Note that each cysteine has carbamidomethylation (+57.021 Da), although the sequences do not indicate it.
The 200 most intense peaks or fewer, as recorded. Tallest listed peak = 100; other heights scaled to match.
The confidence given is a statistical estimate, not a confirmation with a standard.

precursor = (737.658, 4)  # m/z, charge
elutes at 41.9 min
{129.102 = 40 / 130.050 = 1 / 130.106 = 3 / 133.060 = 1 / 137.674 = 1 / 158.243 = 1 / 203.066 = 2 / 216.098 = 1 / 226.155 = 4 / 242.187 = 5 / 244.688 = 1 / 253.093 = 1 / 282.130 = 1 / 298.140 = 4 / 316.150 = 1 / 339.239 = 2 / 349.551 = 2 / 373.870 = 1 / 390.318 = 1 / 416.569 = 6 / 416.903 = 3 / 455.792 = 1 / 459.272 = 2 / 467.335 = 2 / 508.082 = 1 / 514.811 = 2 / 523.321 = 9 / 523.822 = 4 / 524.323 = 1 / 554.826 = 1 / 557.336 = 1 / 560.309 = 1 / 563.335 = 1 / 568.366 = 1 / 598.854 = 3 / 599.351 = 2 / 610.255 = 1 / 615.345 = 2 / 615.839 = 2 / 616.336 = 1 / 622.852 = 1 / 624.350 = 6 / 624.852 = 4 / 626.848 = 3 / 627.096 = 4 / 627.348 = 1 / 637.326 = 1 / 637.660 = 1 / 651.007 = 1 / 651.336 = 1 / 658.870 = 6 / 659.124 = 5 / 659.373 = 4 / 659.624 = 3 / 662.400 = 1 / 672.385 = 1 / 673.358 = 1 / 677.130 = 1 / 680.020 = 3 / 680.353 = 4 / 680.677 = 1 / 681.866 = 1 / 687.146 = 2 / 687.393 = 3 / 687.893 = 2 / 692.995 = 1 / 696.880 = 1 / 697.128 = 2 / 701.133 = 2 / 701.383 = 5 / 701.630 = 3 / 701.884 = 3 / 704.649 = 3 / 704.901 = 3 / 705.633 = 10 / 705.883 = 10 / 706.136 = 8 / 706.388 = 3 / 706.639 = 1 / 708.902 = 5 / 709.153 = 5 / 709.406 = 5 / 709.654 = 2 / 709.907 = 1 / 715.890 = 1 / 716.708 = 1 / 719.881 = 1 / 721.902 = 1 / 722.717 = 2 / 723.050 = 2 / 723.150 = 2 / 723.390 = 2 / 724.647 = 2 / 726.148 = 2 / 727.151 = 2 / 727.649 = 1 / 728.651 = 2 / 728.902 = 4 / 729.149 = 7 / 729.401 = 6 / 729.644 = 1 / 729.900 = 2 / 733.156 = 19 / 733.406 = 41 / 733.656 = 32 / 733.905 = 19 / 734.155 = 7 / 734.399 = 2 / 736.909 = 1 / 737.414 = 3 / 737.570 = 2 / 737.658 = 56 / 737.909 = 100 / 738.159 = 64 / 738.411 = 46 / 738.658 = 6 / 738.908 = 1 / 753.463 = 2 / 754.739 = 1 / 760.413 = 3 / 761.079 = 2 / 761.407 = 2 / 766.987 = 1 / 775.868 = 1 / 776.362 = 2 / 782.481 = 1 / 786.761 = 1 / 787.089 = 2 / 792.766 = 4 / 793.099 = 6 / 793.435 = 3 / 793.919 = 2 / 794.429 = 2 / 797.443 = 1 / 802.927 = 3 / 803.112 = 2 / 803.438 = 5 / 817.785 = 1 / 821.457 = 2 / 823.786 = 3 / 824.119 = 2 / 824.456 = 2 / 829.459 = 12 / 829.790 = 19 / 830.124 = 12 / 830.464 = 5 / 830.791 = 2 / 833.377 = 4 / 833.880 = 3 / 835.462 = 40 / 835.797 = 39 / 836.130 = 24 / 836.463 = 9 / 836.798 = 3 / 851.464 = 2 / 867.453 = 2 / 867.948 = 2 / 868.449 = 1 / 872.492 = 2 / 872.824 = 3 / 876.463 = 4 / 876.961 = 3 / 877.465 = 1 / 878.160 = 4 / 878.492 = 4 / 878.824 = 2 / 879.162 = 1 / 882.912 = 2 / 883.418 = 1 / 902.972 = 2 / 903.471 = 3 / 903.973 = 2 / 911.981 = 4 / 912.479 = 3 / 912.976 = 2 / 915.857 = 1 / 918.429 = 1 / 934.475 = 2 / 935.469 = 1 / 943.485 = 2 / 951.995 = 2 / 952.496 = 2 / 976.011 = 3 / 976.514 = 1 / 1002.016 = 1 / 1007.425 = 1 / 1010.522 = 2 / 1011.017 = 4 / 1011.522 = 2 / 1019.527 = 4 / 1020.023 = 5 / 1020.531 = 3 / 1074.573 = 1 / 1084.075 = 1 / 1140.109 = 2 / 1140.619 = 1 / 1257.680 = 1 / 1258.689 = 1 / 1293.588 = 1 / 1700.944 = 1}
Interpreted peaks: 737.909 [precursor^4+i] | 738.159 [precursor^4+2i] | 737.658 [precursor^4] | 738.411 [precursor^4+3i] | 733.406 [precursor-NH3^4] | 835.462 [y22^3] | 129.102 [y1-H2O] | 835.797 [y22^3+i] | 733.656 [precursor-NH3^4+i] | 836.130 [y22^3+2i] | 733.156 [precursor-H2O^4] | 733.905 [precursor-NH3^4+2i] | 523.321 [y9^2] | 836.463 [y22^3+3i] | 734.155 [precursor-NH3^4+3i] | 416.569 [y11^3] | 729.401 [y13-H2O^2] | 624.350 [y11^2] | 658.870 [y23^4] | 659.124 [y23^4+i] | 1020.023 [y18^2+i] | 709.153 [y25^4+i] | 708.902 [y25^4] | 242.187 [int(LK)] | 709.406 [y25^4+2i] | 624.852 [y11^2+i] | 876.463 [y15^2] | 1011.017 [y18-NH3^2] | 1019.527 [y18^2] | 878.160 [y23^3] | 523.822 [y9^2+i] | 226.155 [int(KP)] | 659.373 [y23^4+2i] | 680.353 [y18^3+i] | 911.981 [y16^2] | 878.492 [y23^3+i] | 298.140 [b3-H2O] | 876.961 [y15^2+i] | 903.471 [y16-NH3^2] | 912.479 [y16^2+i] | 760.413 [y20^3] | 659.624 [y23^4+3i] | 1020.531 [y18^2+2i] | 802.927 [y14^2] | 598.854 [b11^2] | 687.393 [y24^4+i] | 680.020 [y18^3] | 416.903 [y11^3+i] | 976.011 [y17^2] | 130.106 [y1-H2O+i] | 878.824 [y23^3+2i] | 203.066 [b2] | 615.345 [y11-H2O^2] | 952.496 [b17^2+i] | 951.995 [b17^2] | 903.973 [y16-NH3^2+i] | 803.112 [y21^3] | 467.335 [int(LKPK)] | 722.717 [y19^3] | 599.351 [b11^2+i] | 867.453 [y15-H2O^2] | 1140.109 [y20^2] | 793.919 [y14-H2O^2] | 723.050 [y19^3+i] | 867.948 [y15-H2O^2+i] | 709.654 [y25^4+3i] | 459.272 [y4-H2O] | 1011.522 [y18-NH3^2+i] | 902.972 [y16-H2O^2] | 1010.522 [y18-H2O^2] | 912.976 [y16^2+2i] | 339.239 [int(LKP)] | 729.900 [y13-H2O^2+i] | 687.146 [y24^4] | 723.390 [y19^3+2i] | 514.811 [y9-NH3^2] | 943.485 [b17-NH3^2] | 524.323 [y9^2+2i] | 868.449 [y15-H2O^2+2i] | 915.857 [y24^3] | 455.792 [b8^2] | 672.385 [b12^2] | 879.162 [y23^3+3i] | 877.465 [y15^2+2i] | 1074.573 [y19-H2O^2] | 681.866 [y12^2] | 782.481 [b7] | 976.514 [y17^2+i] | 1140.619 [y20^2+i] | 662.400 [y6] | 563.335 [b10^2] | 316.150 [b3] | 651.336 [y17^3+i] | 554.826 [b10-NH3^2] | 216.098 [int(SQ)] | 651.007 [y17^3]
What it could be:
1. DSLKPKLKSQAFELDSDARRGKRSSK (confidence 0.99)
Modifications: none | Chemical formula: C125H215N41O41 | Calculated monoisotopic mass: 2946.5999 Da | Intensity explained: 74% | Measured neutral mass: 2946.603 Da

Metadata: Enzyme: Asp-N. The mass spectrometer used was Orbitrap Exploris 480, with HCD as the fragmentation method.